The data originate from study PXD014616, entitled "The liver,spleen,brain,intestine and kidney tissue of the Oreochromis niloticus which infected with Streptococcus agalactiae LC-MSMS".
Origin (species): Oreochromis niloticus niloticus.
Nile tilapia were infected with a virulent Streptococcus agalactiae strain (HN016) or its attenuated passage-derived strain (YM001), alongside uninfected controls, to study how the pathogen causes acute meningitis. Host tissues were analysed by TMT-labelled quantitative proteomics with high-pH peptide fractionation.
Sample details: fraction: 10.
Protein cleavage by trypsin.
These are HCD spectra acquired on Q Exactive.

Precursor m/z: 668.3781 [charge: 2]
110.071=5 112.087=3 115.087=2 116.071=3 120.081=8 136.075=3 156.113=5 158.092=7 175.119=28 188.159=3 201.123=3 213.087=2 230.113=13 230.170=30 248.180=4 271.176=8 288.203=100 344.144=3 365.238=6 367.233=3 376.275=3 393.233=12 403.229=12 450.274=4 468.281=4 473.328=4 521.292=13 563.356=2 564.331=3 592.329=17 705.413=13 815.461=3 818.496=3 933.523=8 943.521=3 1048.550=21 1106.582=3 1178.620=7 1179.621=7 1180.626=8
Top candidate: [TMT6plex]-YQAILDDLR (very high)
Theoretical neutral mass: 1334.7397 Da
Precursor error: +1.5 ppm
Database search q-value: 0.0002
Source protein: Keratin 18a, tandem duplicate 1 (krt18a.1, I3JRH6)
Position in protein: 150-158
Species: Oreochromis niloticus
Precursor neutral mass: 1334.742 Da
Order not fixed by the main ion series: none
Assigned peaks: 112.087 -> immonium R-NH3; 136.075 -> immonium Y; 158.092 -> y1-NH3; 175.119 -> y1; 230.170 -> whole tag; 271.176 -> y2-NH3; 288.203 -> y2; 344.144 -> internal-LDD; 365.238 -> a1; 393.233 -> b1; 403.229 -> y3; 521.292 -> b2; 564.331 -> a3; 592.329 -> b3; 705.413 -> b4; 815.461 -> y7; 818.496 -> b5; 933.523 -> b6; 943.521 -> y8; 1048.550 -> b7